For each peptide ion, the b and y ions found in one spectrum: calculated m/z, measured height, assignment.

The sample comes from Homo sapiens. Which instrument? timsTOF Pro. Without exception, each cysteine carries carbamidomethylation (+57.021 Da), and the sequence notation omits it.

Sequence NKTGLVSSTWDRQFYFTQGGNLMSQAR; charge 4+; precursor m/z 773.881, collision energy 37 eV
438.721	46	y8^2
461.247	71	y4
592.287	33	y5
595.296	90	b11^2
705.371	92	y6
810.910	20	b14^2
819.414	19	y7
876.436	33	y8
933.457	53	y9
965.976	61	b16^2
1016.500	100	b17^2
1061.516	53	y10
1109.040	64	b19^2
1194.572	47	b21^2

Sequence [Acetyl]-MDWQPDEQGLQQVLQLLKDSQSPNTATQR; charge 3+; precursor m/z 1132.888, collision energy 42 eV
289.085	45	b2
404.225	28	y3
475.165	100	b3
475.262	21	y4
576.310	20	y5
603.223	56	b4
666.829	40	y12^2
700.276	11	b5
723.371	41	y13^2
779.913	21	y14^2
787.406	20	y7
843.942	41	y15^2
874.438	26	y8
900.484	28	y16^2
944.345	45	b7
1002.496	4	y9
1014.048	21	y18^2
1072.404	34	b8
1078.077	38	y19^2
1089.528	18	y10
1129.426	17	b9
1163.130	20	y21^2
1204.555	17	y11
1227.159	25	y22^2
1242.510	29	b10
1397.720	46	y25^2
1461.749	22	y26^2
1498.627	38	b12
1554.789	27	y27^2

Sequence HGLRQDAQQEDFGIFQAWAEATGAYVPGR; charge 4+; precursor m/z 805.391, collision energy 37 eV
329.193	52	y3
428.262	53	y4
591.325	38	y5
592.331	45	b5
639.795	72	b11^2
662.362	55	y6
713.329	100	b12^2
719.383	33	y7
741.840	50	b13^2
798.382	59	b14^2
820.431	85	y8
891.468	33	y9
935.945	61	b16^2
971.464	43	b17^2
1020.511	48	y10
1064.503	75	b18^2
1091.548	21	y11

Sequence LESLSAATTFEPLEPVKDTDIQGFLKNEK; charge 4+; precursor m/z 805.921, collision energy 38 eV
243.134	50	b2
330.166	70	b3
443.250	83	b4
518.293	39	y4
530.282	57	b5
538.809	90	y9^2
596.322	49	y10^2
601.319	88	b6
631.377	71	y5
672.356	35	b7
768.407	79	y13^2
778.446	42	y6
835.467	79	y7
866.467	80	y15^2
930.989	100	y16^2
987.531	77	y17^2
1036.057	63	y18^2
1100.578	46	y19^2

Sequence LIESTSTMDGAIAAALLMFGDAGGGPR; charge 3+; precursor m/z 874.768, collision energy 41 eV
329.193	27	y3
356.218	27	b3
386.215	26	y4
443.236	16	y5
443.250	24	b4
482.719	28	y10^2
514.273	66	y6
544.298	37	b5
629.300	54	y7
631.330	28	b6
666.840	40	y14^2
686.322	100	y8
702.359	42	y15^2
732.377	11	b7
833.390	55	y9
964.431	82	y10
978.445	22	b9
1035.466	24	b10
1077.515	23	y11
1106.503	9	b11
1190.599	15	y12
1219.588	14	b12
1261.636	11	y13
1290.625	21	b13
1432.699	10	b15

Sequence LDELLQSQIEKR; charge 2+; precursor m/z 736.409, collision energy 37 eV
358.161	58	b3
432.257	27	y3
471.245	100	b4
545.341	59	y4
584.329	32	b5
760.431	51	y6
1001.574	52	y8
1040.562	74	b9

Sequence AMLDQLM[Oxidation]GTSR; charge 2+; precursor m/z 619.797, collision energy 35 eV
363.199	37	y3
420.220	38	y4
431.196	54	b4
567.255	100	y5
672.339	29	b6
680.340	37	y6
808.398	36	y7
923.425	37	y8
977.443	27	b9
1036.509	46	y9

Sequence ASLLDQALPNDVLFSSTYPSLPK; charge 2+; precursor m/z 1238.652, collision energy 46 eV
541.334	51	y5
628.330	62	b6
699.367	100	b7
704.398	32	y6
805.445	16	y7
812.451	84	b8
892.477	55	y8
979.509	46	y9
1126.578	17	y10
1138.574	26	b11
1239.662	84	y11

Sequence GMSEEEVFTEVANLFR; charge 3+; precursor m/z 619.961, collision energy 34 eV
276.101	100	b3
549.314	36	y4
620.352	50	y5
663.229	43	b6
719.420	72	y6
848.462	69	y7
949.510	53	y8

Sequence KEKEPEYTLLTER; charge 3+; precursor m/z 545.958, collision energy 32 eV
304.162	32	y2
405.209	34	y3
452.724	100	b7^2
515.282	50	b4
518.293	68	y4
631.377	52	y5
732.425	98	y6
741.378	85	b6
895.488	63	y7
904.441	28	b7
1118.573	61	b9
1121.584	28	y9